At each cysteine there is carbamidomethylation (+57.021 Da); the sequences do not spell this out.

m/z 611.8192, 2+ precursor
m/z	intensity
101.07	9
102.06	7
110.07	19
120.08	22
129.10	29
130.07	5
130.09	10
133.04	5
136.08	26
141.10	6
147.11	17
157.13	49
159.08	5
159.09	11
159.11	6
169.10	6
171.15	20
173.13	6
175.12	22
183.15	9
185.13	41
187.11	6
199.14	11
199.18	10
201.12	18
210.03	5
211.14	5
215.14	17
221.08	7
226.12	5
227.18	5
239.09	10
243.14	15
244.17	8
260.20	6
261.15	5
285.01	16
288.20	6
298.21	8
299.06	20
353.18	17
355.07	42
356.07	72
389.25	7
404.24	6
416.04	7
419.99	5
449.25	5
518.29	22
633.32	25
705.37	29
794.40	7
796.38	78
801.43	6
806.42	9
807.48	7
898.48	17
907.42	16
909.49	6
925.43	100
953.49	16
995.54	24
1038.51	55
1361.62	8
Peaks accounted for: 175.12 is y1 | 288.20 is y2 | 389.25 is y3 | 518.29 is y4 | 633.32 is y5 | 796.38 is y6 | 925.43 is y7 | 1038.51 is y8 | 185.13 is b2 | 298.21 is b3 | 907.42 is y7-H2O | 157.13 is a2 | 199.18 is internal-LI-CO | 215.14 is internal-TL | 227.18 is internal-LI | 243.14 is internal-IE | 102.06 is immonium E | 136.08 is immonium Y
Peptide candidates: {"ALIEYDETLR": "99%"}
Modifications: none; Chemical formula: C54H87N13O19; Theoretical neutral mass: 1221.6241 Da; Error: -0.2 ppm; Cleavages seen: 8 of 9; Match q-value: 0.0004; Measured neutral mass: 1221.624 Da

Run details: Digested with trypsin. The software merged each recognised isotope cluster into one peak at charge 1.